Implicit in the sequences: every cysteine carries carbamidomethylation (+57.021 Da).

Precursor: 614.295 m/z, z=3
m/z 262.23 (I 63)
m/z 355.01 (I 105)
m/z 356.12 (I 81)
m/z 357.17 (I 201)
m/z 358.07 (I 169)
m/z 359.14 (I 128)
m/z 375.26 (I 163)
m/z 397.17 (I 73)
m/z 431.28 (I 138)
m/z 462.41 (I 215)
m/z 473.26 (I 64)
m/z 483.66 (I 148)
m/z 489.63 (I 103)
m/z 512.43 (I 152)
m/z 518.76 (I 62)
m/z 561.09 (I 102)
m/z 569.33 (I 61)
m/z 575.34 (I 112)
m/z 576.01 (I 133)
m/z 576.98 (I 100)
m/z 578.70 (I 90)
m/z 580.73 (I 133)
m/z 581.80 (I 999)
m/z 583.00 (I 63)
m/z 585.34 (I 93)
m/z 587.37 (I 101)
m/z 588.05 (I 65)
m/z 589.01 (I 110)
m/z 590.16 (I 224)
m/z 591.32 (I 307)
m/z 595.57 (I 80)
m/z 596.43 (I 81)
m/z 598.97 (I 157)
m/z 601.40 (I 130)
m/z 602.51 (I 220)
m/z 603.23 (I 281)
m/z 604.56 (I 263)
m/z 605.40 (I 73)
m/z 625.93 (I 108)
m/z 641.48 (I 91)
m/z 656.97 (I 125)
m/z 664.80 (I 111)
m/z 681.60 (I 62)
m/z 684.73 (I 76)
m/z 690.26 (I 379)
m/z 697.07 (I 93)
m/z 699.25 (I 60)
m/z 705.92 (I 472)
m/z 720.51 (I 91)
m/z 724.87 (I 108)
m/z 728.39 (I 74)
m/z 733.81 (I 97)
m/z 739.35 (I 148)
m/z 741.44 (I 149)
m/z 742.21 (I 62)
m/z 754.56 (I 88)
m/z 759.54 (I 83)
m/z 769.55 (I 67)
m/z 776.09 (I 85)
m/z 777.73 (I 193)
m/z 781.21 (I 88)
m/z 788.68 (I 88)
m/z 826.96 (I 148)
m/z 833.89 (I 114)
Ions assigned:
262.23,y(2)
375.26,y(3)
462.41,y(4)
591.32,y(5)
720.51,y(6)
705.92,y(12)²⁺
826.96,y(14)²⁺
431.28,b(4)
625.93,b(11)²⁺
690.26,b(12)²⁺
733.81,b(13)²⁺
833.89,b(15)²⁺
512.43,b(10)-H3PO4²⁺
641.48,b(12)-H3PO4²⁺
741.44,b(14)-H3PO4²⁺
581.80,precursor-H3PO4³⁺
Proposed sequence: TSLEPQKS[+79.9663]LGEESLSR (confidence 98%)
Chemical formula: C73H126N21O32P; Matched intensity: 40%; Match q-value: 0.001

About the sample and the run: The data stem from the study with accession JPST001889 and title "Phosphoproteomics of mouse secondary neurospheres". Biological source: Mus musculus. Proteins extracted from secondary neurospheres, digested, phosphopeptides enriched by HAMMOC (hydroxy acid-modified metal oxide chromatography), label-free nanoLC-MS/MS on LTQ Orbitrap, Mascot search, phosphopeptide peak areas clustered. Digestion: trypsin. The mass spectrometer was LTQ Orbitrap. Fragments were measured at unit resolution, so match them within 0.5 m/z.